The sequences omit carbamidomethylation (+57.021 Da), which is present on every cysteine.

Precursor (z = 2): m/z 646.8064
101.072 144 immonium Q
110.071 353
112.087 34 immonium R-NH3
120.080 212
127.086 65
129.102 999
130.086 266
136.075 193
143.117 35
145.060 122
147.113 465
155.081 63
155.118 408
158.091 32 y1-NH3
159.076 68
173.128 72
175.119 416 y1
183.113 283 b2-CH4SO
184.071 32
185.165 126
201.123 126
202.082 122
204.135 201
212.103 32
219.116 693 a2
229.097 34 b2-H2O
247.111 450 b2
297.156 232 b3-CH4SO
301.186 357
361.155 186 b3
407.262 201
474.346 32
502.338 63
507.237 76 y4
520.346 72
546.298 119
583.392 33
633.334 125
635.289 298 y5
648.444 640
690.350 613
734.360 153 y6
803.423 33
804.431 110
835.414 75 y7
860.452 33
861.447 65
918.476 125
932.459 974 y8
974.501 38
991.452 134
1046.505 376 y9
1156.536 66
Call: M[Oxidation]VNPTVQATCR (0.99)
Mods: oxidation on M1 | Elemental formula: C51H89N17O18S2 | Intensity explained: 40% | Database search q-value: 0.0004

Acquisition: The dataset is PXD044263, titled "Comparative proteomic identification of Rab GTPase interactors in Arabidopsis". Origin (species): Arabidopsis thaliana. Digestion was done with trypsin. What were the spectra measured on? Q Exactive.